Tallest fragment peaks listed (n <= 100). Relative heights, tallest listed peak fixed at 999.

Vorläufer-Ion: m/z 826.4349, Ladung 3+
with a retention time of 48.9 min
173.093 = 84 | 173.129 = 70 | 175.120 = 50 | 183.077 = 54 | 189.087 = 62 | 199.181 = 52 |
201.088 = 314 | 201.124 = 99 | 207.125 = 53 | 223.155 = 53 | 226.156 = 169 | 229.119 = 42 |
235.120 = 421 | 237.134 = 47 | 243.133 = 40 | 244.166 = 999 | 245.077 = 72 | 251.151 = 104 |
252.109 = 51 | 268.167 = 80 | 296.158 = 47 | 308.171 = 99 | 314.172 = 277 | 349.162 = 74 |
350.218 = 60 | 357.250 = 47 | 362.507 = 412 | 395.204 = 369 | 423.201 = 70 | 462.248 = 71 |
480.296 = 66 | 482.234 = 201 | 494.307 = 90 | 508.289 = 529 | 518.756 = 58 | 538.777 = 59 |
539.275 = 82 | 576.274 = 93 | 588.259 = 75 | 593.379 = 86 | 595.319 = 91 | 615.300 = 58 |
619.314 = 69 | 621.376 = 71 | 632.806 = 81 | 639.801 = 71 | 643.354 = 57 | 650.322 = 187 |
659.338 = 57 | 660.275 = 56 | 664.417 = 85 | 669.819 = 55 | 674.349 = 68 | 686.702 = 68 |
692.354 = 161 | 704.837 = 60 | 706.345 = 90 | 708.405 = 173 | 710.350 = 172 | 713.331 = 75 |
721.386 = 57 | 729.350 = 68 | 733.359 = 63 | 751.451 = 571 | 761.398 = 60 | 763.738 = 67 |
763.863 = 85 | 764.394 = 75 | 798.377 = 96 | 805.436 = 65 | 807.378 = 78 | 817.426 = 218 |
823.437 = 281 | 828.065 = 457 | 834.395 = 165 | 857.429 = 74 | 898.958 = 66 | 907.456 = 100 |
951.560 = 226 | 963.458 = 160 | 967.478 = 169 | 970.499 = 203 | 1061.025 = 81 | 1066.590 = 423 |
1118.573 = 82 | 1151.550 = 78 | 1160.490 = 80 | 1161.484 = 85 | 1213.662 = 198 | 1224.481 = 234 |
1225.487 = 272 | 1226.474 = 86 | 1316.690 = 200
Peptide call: STPHNLKEEDLFDSISAVHIPK [0.99]
Mods: none
Calculated monoisotopic mass: 2476.2598 Da
Explained intensity: 38%
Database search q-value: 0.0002
Taxon: Dictyostelium discoideum
Observed mass: 2476.283 Da
Order not fixed by the main ion series: S1-T2, P3-H4, N5-L6, K7-E8, P21-K22
Ion assignments: y2 (244.166), y3 (357.250), y4 (494.307), y5 (593.379), y6 (664.417), y7 (751.451), y9 (951.560), y10 (1066.590), y11 (1213.662), y13++ (721.386), y20+++ (763.738), b2 (189.087), b4 (423.201), b6 (650.322), b8 (907.456), b9++ (518.756), b10 (1151.550), b10++ (576.274), b11++ (632.806), b12++ (706.345), b13++ (763.863), b14++ (807.378), b19++ (1061.025), y2-H2O (226.156), b7-NH3 (761.398), b14-H2O++ (798.377), a4 (395.204), int. AVH (308.171), int. PHN (349.162), int. VHI (350.218), int. PHNL (462.248)

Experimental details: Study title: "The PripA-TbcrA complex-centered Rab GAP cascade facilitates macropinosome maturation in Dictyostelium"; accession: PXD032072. Species sampled: Dictyostelium discoideum. The study identifies the PripA-TbcrA complex acting as a Rab GAP cascade during macropinosome maturation in Dictyostelium. Proteins bound to PripA-GFP were pulled down with anti-GFP beads, separated by SDS-PAGE, and each lane was cut into three slices for LC-MS/MS. Proteolytic enzyme: trypsin. Setup: Q Exactive, HCD.